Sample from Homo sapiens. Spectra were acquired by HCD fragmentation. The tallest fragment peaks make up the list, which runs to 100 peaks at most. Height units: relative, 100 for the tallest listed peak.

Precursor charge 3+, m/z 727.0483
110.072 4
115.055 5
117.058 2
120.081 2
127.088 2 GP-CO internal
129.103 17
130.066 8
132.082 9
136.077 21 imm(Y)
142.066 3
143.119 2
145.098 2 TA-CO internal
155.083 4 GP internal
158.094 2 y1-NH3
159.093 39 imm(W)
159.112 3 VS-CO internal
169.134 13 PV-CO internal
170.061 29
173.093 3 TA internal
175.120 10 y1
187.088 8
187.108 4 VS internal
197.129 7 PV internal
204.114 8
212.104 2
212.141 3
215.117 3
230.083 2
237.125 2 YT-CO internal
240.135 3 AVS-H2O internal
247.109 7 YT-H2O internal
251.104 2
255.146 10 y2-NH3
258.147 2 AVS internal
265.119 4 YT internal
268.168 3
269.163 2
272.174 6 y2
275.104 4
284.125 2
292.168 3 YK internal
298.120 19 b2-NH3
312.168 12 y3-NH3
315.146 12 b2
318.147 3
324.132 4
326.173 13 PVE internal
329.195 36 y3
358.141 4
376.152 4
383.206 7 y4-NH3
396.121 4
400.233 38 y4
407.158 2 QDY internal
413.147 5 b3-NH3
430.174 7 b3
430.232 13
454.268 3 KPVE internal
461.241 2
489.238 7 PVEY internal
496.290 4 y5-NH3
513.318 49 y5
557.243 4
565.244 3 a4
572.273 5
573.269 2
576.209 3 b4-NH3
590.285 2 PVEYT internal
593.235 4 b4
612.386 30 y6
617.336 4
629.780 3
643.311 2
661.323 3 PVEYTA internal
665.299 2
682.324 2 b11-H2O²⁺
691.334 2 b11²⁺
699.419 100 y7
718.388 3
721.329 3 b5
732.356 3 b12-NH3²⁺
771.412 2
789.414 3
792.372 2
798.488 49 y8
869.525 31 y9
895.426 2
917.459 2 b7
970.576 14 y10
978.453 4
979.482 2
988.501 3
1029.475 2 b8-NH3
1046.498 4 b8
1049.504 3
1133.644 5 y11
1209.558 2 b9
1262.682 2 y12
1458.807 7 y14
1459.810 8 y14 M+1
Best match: WQDYKPVEYTAVSVLAGPR, almost certain, 99%
Share of listed intensity explained: 76%; Protein match: ADP-ribose pyrophosphatase, mitochondrial (NUDT9, Q9BW91); Observed mass: 2178.123 Da; Residues whose order the peaks leave open: W1-Q2, P6-V7